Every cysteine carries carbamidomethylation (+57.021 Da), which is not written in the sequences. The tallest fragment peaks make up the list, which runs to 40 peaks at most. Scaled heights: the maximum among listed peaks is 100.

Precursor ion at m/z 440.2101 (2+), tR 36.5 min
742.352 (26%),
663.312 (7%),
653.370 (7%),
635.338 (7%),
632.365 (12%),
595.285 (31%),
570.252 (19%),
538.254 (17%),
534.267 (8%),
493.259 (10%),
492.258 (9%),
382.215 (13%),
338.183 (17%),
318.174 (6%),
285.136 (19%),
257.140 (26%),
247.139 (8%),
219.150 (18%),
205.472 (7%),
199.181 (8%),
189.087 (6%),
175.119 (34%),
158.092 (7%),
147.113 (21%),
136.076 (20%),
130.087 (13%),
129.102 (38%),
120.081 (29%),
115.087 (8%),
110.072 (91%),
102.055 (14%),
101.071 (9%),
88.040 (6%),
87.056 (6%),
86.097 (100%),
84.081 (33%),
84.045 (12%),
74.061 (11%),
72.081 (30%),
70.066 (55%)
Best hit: HFGAEYR
How sure: almost certain, 99%
Chemical formula: C40H54N12O11 | Theoretical neutral mass: 878.4035 Da | Error: +2.4 ppm | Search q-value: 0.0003 | Source protein: Thymidylate synthase (TYMS, P04818) | Location: 141-147 | Taxon: Homo sapiens | Precursor neutral mass: 878.406 Da | Order taken from the database: G3-E5
Peak assignments:
ion	m/z
imm E-H2O	84.045
imm E	102.055
imm H	110.072
imm F	120.081
imm Y	136.076
y1-NH3	158.092
y1	175.119
a2	257.140
b2	285.136
y2	338.183
y5	595.285
y6	742.352

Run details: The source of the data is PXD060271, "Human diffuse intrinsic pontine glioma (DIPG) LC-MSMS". The sample under study is from Homo sapiens. Digest: trypsin. Fragmentation was carried out by HCD, with Q Exactive HF as the instrument.